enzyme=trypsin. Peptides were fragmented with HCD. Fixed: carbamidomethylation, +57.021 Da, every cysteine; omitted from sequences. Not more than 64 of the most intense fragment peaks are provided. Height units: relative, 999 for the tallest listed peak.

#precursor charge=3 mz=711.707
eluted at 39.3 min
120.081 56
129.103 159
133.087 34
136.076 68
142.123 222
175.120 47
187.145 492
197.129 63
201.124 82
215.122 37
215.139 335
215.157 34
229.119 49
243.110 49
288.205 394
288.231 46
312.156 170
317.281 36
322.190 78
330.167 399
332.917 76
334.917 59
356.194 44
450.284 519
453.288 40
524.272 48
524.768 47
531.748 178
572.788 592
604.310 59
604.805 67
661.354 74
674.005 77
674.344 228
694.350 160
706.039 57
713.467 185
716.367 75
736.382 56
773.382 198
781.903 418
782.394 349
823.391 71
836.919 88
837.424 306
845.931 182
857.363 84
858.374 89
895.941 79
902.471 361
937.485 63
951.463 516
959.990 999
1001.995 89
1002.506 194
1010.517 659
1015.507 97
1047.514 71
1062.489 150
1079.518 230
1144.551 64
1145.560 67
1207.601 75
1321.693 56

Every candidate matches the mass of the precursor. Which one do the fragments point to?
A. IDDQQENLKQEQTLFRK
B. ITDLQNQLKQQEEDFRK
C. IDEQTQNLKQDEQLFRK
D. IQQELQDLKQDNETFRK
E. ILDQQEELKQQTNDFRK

B = ITDLQNQLKQQEEDFRK. The b and y ion matches total 3 for A, 14 for B, 3 for C, 2 for D and 2 for E.

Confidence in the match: 99%
Identified fragments: 120.081 imm(F), 129.103 y1-H2O+, 187.145 a2+, 197.129 b2-H2O+, 201.124 int. DL-CO, 215.139 b2+, 229.119 int. DL, 243.110 int. QN, 312.156 b3-H2O+, 330.167 b3+, 356.194 int. LQN, 450.284 y3+, 531.748 y8-NH3++, 604.310 y9++, 674.005 y16+++, 694.350 y5+, 706.039 precursor-NH3+++, 716.367 y11-NH3++, 773.382 y12-NH3++, 781.903 y12++, 823.391 y6+, 836.919 y13-H2O++, 837.424 y13-NH3++, 845.931 y13++, 902.471 y14++, 951.463 y7+, 959.990 y15++, 1001.995 y16-NH3++, 1010.517 y16++, 1062.489 y8-NH3+, 1079.518 y8+, 1207.601 y9+